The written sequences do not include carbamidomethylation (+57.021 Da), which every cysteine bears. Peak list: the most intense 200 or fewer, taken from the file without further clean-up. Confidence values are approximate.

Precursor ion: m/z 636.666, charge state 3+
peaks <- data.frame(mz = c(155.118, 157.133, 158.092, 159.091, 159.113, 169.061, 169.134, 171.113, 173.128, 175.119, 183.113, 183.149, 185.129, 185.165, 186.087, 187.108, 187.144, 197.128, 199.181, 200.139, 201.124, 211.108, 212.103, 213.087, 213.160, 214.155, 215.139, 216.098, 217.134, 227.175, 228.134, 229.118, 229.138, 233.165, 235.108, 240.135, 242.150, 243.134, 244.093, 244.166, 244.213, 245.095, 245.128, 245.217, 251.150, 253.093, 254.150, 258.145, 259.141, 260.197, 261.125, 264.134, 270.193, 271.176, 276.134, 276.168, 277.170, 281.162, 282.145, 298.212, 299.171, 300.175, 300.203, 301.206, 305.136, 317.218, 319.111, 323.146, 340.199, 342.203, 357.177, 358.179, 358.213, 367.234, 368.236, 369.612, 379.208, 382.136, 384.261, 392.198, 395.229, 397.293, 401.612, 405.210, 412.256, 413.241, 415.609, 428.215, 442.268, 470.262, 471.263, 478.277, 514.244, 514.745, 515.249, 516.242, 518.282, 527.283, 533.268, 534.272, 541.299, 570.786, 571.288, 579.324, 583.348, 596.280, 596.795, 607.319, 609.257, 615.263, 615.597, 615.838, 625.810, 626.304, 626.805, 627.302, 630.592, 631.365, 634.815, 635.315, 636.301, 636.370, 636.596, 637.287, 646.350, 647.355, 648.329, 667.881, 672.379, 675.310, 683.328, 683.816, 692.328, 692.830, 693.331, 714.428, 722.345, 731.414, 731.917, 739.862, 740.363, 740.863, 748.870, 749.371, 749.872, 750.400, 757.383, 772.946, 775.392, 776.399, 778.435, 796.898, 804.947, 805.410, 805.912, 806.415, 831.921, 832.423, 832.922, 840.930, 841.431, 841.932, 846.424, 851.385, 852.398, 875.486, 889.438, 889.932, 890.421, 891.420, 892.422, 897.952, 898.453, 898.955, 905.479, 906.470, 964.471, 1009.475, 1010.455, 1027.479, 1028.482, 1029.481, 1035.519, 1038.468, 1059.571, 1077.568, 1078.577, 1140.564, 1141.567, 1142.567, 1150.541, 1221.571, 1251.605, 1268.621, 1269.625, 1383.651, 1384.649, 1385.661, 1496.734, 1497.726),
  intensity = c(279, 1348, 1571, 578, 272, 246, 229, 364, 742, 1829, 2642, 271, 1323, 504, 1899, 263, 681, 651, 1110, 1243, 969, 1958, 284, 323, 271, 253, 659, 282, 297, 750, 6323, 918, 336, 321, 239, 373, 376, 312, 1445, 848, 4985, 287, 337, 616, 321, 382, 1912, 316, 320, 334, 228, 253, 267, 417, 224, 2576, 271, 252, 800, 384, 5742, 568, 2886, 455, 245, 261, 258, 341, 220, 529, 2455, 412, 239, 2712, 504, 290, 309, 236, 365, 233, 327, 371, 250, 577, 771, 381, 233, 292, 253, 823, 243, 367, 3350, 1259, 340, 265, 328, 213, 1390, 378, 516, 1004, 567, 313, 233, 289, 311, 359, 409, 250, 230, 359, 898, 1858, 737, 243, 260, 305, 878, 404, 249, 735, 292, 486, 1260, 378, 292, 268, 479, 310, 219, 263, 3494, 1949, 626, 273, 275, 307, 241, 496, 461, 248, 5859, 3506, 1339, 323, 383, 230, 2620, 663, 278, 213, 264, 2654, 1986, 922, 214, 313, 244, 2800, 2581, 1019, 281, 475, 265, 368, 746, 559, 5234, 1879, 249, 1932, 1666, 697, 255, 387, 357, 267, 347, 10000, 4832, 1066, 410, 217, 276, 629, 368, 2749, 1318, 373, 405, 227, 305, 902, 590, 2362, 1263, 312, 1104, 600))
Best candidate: INALLDQIHDEIQETR (99%)
Modifications: none; Chemical formula: C81H134N24O29; Intensity explained: 75%; Bond coverage: 15 of 15; Protein: Uncharacterized protein (EHI_140680, C4M3P0); Position in protein: 605-620; Precursor neutral mass: 1906.976 Da; Order not shown by the fragments: none
Explained peaks: 157.13 = int AL-CO, 158.09 = y1-NH3, 175.12 = y1, 185.13 = int AL, 186.09 = int NA, 199.18 = int LL-CO, 200.14 = a2, 201.12 = int LD-CO, 211.11 = b2-NH3, 214.16 = int QI-CO, 215.14 = int EI-CO, 216.10 = int DQ-CO, 227.18 = int LL, 228.13 = b2, 229.12 = int LD, 229.14 = b2 isotope, 242.15 = int QI, 243.13 = int EI, 244.09 = int DQ, 245.10 = int DQ isotope, 251.15 = int IH, 253.09 = int HD, 259.14 = y2-NH3, 271.18 = a3, 276.17 = y2, 277.17 = y2 isotope, 281.16 = b3-H2O, 282.15 = b3-NH3, 298.21 = int ALL, 299.17 = b3, 300.18 = b3 isotope, 342.20 = int LLD, 357.18 = int LDQ, 358.18 = int LDQ isotope, 379.21 = int QIH, 382.14 = int HDE, 384.26 = a4, 395.23 = b4-NH3, 405.21 = y3, 412.26 = b4, 413.24 = int ALLD, 470.26 = int LLDQ, 471.26 = int LLDQ isotope, 514.24 = y8 2+, 514.75 = y8 2+ isotope, 515.25 = y8 2+ 2nd isotope, 516.24 = y4-NH3, 533.27 = y4, 534.27 = y4 isotope, 570.79 = y9 2+, 571.29 = y9 2+ isotope, 625.81 = y10-H2O 2+, 626.30 = y10-NH3 2+, 626.81 = y10-NH3 2+ isotope, 627.30 = y10-NH3 2+ 2nd isotope, 634.82 = y10 2+, 635.32 = y10 2+ isotope, 646.35 = y5, 647.36 = y5 isotope, 683.33 = y11-H2O 2+, 683.82 = y11-NH3 2+, 692.33 = y11 2+, 692.83 = y11 2+ isotope, 693.33 = y11 2+ 2nd isotope, 739.86 = y12-H2O 2+, 740.36 = y12-H2O 2+ isotope, 740.86 = y12-H2O 2+ 2nd isotope, 748.87 = y12 2+, 749.37 = y12 2+ isotope, 749.87 = y12 2+ 2nd isotope, 757.38 = y6-H2O, 775.39 = y6, 776.40 = y6 isotope, 796.90 = y13-NH3 2+, 805.41 = y13 2+, 805.91 = y13 2+ isotope, 806.42 = y13 2+ 2nd isotope, 831.92 = y14-H2O 2+, 832.42 = y14-NH3 2+, 832.92 = y14-NH3 2+ isotope, 840.93 = y14 2+, 841.43 = y14 2+ isotope, 841.93 = y14 2+ 2nd isotope, 889.44 = y15-NH3 2+, 889.93 = y15-NH3 2+ isotope, 890.42 = y7, 891.42 = y7 isotope, 892.42 = y7 2nd isotope, 897.95 = y15 2+, 898.45 = y15 2+ isotope, 898.96 = y15 2+ 2nd isotope, 1009.48 = y8-H2O, 1010.46 = y8-NH3, 1027.48 = y8, 1028.48 = y8 isotope, 1029.48 = y8 2nd isotope, 1140.56 = y9, 1141.57 = y9 isotope, 1142.57 = y9 2nd isotope, 1251.61 = y10-NH3, 1268.62 = y10, 1269.63 = y10 isotope, 1383.65 = y11, 1384.65 = y11 isotope, 1385.66 = y11 2nd isotope, 1496.73 = y12, 1497.73 = y12 isotope

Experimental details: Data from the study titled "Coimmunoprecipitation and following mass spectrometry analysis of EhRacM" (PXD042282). Species sampled: Entamoeba histolytica HM-1:IMSS. Sample conditions: strain: HM-1:IMSS; material: trophozoites; genotype: empty vector (pEhEx-HA mock); treatment: DSP crosslinking; medium: BIS medium; extract: anti-HA co-immunoprecipitation eluate. Proteins were subjected to digestion with trypsin. Acquisition was done on Orbitrap Fusion Lumos.